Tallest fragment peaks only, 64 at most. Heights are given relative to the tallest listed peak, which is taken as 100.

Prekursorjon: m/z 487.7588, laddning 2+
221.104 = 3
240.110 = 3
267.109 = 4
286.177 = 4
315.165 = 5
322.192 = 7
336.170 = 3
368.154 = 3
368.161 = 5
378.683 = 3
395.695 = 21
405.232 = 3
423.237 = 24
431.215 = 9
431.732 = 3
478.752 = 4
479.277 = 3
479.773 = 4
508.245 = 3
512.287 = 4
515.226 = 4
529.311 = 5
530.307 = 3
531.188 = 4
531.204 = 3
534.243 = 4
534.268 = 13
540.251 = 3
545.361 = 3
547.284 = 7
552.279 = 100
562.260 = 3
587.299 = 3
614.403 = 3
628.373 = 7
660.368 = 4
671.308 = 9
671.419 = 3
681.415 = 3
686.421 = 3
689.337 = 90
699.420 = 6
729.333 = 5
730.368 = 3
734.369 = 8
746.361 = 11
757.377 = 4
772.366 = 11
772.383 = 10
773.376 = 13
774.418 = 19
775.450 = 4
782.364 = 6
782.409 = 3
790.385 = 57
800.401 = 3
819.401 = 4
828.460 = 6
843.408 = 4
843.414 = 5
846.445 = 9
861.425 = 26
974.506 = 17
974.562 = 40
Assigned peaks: y2 at 322.192, y5 at 689.337, y6 at 790.385, y6^2+ at 395.695, y7 at 861.425, y7^2+ at 431.215, b3 at 286.177, b4 at 423.237, b5 at 552.279, b7 at 800.401, y5-H2O^2+ at 336.170, y6-H2O at 772.366, y7-H2O at 843.408, b5-H2O at 534.268, p-H2O^2+ at 478.752, p at 974.506, HE internal at 267.109, HETF internal at 515.226
Best candidate: LATHETFR
Probability: 0.65
Competing matches: IATHETFR, 0.35
The I/L forms fit the peaks equally well.
Observed mass: 973.503 Da

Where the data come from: Species sampled: Adineta vaga. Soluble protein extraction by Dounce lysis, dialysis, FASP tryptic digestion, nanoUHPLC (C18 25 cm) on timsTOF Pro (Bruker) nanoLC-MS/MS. Experimental condition: material: whole animal soluble protein extract. The proteins underwent trypsin digestion. What were the spectra measured on? timsTOF Pro.